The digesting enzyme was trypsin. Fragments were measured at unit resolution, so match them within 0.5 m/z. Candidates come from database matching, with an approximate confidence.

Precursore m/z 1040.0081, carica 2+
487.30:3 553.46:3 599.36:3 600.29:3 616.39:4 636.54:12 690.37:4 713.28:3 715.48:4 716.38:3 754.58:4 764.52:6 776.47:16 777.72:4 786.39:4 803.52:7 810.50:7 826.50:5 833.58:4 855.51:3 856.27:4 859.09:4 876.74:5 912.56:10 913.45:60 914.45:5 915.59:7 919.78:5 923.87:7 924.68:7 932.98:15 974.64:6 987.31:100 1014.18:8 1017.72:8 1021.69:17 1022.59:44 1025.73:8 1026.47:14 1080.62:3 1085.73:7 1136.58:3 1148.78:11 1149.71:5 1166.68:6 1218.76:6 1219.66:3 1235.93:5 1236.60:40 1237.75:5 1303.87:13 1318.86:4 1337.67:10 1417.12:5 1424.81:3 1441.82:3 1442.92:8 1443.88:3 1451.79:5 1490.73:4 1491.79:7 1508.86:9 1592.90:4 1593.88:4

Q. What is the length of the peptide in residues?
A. Its length is 18 residues.

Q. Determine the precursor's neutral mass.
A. 2078.002 Da; that is (m/z − 1.00728) times 2.

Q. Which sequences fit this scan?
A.
1. LTLNEGNTPLIHC(cam)ENMSK(+8) [99%]

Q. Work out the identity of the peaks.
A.
y4+: 487.30
b5-H2O+: 553.46
y5-NH3+: 599.36
a6+: 600.29
y5+: 616.39
y6+: 776.47
b8-NH3+: 826.50
a9+: 912.56
y7+: 913.45
y7+ 13C: 914.45
y16++: 932.98
y8+: 1026.47
b11-H2O+: 1148.78
b11+: 1166.68
y10-H2O+: 1218.76
y10+: 1236.60
y10+ 13C: 1237.75
b12+: 1303.87
y11+: 1337.67
y12+: 1451.79
y13-H2O+: 1490.73
y13-NH3+: 1491.79
y13+: 1508.86
b14+: 1592.90
b14+ 13C: 1593.88